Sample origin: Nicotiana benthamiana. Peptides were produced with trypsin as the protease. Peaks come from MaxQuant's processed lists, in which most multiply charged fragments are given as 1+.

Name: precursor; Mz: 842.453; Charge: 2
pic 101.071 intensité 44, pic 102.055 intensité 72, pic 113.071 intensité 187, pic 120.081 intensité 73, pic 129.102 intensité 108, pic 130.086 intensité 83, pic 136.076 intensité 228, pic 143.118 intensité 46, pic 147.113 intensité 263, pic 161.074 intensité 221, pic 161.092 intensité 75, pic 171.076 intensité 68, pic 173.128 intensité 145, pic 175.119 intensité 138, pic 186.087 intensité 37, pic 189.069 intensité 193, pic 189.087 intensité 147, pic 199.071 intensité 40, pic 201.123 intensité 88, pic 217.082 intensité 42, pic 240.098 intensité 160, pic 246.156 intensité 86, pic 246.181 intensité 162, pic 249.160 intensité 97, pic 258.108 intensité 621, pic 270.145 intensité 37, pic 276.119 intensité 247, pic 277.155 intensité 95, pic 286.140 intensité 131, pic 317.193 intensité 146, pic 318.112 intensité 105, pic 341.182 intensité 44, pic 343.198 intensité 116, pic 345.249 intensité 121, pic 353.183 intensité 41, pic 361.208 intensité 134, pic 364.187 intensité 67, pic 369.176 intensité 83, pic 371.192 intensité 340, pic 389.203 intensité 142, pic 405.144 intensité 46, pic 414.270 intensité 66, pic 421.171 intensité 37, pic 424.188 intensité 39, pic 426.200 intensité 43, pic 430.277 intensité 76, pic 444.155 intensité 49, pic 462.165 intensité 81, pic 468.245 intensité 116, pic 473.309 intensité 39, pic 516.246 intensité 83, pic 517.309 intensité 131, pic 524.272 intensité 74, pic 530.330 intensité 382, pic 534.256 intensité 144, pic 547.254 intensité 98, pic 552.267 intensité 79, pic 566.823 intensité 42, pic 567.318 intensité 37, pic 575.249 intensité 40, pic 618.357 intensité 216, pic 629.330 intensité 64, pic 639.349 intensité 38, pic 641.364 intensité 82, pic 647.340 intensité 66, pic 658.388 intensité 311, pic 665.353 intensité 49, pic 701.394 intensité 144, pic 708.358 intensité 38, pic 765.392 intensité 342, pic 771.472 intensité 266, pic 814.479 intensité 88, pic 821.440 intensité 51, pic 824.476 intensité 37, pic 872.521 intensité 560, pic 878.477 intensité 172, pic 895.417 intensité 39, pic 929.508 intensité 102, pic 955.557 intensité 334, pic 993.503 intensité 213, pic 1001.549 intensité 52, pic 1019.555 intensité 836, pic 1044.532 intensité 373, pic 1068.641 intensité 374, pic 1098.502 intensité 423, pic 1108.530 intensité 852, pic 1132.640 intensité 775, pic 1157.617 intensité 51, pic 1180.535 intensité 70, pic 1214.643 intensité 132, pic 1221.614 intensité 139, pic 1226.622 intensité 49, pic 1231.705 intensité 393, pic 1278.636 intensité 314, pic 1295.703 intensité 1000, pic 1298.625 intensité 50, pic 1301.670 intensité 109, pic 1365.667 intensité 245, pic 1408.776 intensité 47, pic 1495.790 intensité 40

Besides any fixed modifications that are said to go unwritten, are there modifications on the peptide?
Yes. Modification list: oxidation on M7.

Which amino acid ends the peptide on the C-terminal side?
K, lysine.

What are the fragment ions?
147.11	y1 +K
246.18	y2 +V
345.25	y3 +V
473.31	y4 +Q
530.33	y5 +G
658.39	y6 +Q
771.47	y7 +L
872.52	y8 +T
1019.56	y9 +M[Oxidation]
1132.64	y10 +L
566.82	y10++
1295.70	y11 +Y
1408.78	y12 +I
189.09	b2 +TS
276.12	b3 +S
389.20	b4 +I
552.27	b5 +Y
665.35	b6 +L
129.10	y1-H2O
130.09	y1-NH3
641.36	y6-NH3
955.56	y9-CH4SO
1001.55	y9-H2O
1068.64	y10-CH4SO
1231.71	y11-CH4SO
639.35	y11-H2O++
171.08	b2-H2O
258.11	b3-H2O
371.19	b4-H2O
534.26	b5-H2O
647.34	b6-H2O
895.42	b8-H2O
161.09	a2
361.21	a4
524.27	a5
173.13	internal-SI-CO
186.09	internal-QG
201.12	internal-SI
249.16	internal-IY-CO
277.16	internal-IY
343.20	internal-TLQ
364.19	internal-SIY
424.19	internal-YLM[Oxidation]
101.07	immonium Q
136.08	immonium Y

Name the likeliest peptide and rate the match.
* TSSIYLM[Oxidation]TLQGQVVK, probability 99%

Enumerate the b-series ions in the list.
b2, b3, b4, b5 and b6.

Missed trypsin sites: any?
Zero missed sites.

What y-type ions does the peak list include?
y1, y2, y3, y4, y5, y6, y7, y8, y9, y10, y11 and y12.

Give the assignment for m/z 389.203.
mz=389.203; ion=b4; description=the first 4 residues (TSSI), charge 1+